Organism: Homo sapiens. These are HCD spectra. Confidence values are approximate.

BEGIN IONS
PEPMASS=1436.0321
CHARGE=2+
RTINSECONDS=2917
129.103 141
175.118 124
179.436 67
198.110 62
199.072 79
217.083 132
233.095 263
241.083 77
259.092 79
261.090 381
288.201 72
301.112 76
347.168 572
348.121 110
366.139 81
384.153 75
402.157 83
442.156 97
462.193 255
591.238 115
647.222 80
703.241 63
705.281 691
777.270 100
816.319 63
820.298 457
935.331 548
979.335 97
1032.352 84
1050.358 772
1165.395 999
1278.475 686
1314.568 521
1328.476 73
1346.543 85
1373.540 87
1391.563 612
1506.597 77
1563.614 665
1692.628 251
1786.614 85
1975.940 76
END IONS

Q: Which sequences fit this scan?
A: MESEGGADDSAEEGDLLDDDDNEDRGD, 99%

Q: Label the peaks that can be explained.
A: 199.07 (int. ES-H2O) | 217.08 (int. ES) | 233.10 (a2) | 241.08 (int. EE-H2O) | 259.09 (int. EE) | 261.09 (b2) | 301.11 (int. GGAD) | 347.17 (y3) | 348.12 (b3) | 462.19 (y4) | 591.24 (y5) | 705.28 (y6) | 777.27 (b8) | 820.30 (y7) | 935.33 (y8) | 979.34 (b10) | 1032.35 (b11-H2O) | 1050.36 (b11) | 1165.40 (y10) | 1278.48 (y11) | 1373.54 (y12-H2O) | 1391.56 (y12) | 1506.60 (y13) | 1563.61 (y14) | 1692.63 (y15)

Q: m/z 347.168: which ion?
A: Assignment for m/z 347.168: y3, i.e. the last 3 residues (RGD), charge 1+.

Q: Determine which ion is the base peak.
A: The m/z 1165.395 peak is y10, meaning the last 10 residues (DDDDNEDRGD), charge 1+.